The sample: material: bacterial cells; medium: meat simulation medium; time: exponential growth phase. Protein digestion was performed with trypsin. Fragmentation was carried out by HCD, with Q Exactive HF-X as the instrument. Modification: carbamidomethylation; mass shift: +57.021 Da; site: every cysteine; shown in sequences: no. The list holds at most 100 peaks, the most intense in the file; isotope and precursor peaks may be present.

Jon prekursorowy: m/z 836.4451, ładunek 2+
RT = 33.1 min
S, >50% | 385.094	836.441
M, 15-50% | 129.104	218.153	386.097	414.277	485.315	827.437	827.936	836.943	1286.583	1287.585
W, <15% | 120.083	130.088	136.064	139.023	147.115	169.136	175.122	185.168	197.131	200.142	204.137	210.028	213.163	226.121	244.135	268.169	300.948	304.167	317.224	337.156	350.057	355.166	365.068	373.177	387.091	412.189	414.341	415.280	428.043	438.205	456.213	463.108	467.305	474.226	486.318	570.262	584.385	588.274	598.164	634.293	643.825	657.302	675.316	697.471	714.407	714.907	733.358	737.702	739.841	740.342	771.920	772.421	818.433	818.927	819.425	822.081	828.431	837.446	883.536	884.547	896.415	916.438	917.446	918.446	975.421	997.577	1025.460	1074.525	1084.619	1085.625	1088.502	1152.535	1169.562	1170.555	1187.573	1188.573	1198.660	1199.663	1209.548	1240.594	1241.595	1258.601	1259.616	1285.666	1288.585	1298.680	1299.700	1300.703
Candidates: {"EDKTNSNGEIVAPVAK": 0.50, "EDKTNSNGELVAPVAK": 0.50}
The I/L forms fit the peaks equally well.
Annotated peaks for the leading candidate:
129.104 y1-H2O+
130.088 y1-NH3+
147.115 y1+
169.136 internal PV-CO
185.168 internal IV-CO
197.131 internal PV
200.142 y2-H2O+
213.163 internal IV
218.153 y2+
244.135 internal DK
268.169 internal VAP
317.224 y3+
355.166 b3-H2O+
373.177 b3+
414.277 y4+
415.280 y4+ iso1
456.213 b4-H2O+
474.226 b4+
485.315 y5+
486.318 y5+ iso1
570.262 b5-H2O+
584.385 y6+
588.274 b5+
697.471 y7+
714.407 y14++
714.907 y14++ iso1
771.920 y15++
772.421 y15++ iso1
827.437 precursor-H2O++
827.936 precursor-H2O++ iso1
828.431 precursor-H2O++ iso2
836.441 precursor++
836.943 precursor++ iso1
837.446 precursor++ iso2
883.536 y9+
884.547 y9+ iso1
975.421 b9+
997.577 y10+
1084.619 y11+
1085.625 y11+ iso1
1088.502 b10+
1169.562 b11-H2O+
1170.555 b11-H2O+ iso1
1187.573 b11+
1188.573 b11+ iso1
1198.660 y12+
1199.663 y12+ iso1
1240.594 b12-H2O+
1241.595 b12-H2O+ iso1
1258.601 b12+
1299.700 y13+
1300.703 y13+ iso1